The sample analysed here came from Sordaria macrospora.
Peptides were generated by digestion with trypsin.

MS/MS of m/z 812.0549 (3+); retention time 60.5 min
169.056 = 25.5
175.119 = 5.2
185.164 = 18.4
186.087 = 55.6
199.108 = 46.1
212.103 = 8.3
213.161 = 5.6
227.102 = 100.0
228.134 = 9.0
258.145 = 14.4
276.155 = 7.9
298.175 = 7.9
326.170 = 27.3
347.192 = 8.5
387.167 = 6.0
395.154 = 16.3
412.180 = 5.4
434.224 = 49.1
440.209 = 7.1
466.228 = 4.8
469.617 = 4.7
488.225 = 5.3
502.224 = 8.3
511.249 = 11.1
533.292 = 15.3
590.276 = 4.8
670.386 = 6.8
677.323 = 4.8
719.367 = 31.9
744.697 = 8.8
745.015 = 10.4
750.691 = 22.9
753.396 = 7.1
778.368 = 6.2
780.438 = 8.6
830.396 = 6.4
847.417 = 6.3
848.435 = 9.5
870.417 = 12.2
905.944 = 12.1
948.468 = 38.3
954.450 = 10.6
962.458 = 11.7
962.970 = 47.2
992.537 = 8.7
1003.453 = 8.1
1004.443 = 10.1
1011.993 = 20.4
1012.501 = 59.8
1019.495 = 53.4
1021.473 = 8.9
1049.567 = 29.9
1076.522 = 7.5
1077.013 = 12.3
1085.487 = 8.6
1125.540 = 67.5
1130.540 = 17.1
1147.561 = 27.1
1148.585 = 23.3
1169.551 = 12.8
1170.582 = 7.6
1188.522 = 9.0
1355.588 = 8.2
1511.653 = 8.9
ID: ANPEVNANLNEVQATQWVSAEK plus a sodium ion in place of a proton (+21.982 Da), site not determined
Estimated probability: 0.90
Alternatives: n/a
Protein's organism: Sordaria macrospora
Neutral mass: 2433.143 Da
Matched peaks:
186.087  b_2+
258.145  y_2-H2O+
276.155  y_2+
326.170  int PEV
347.192  y_3+
395.154  b_4-NH3+
412.180  b_4+
434.224  y_4+
440.209  int NPEV
466.228  y_8-NH3++
511.249  b_5+
533.292  y_5+
719.367  y_6+
830.396  y_7-NH3+
847.417  y_7+
948.468  y_8+
962.458  y_17++
1011.993  y_18++
1076.522  y_19++
1130.540  y_10-NH3+
1147.561  y_10+
1188.522  b_11+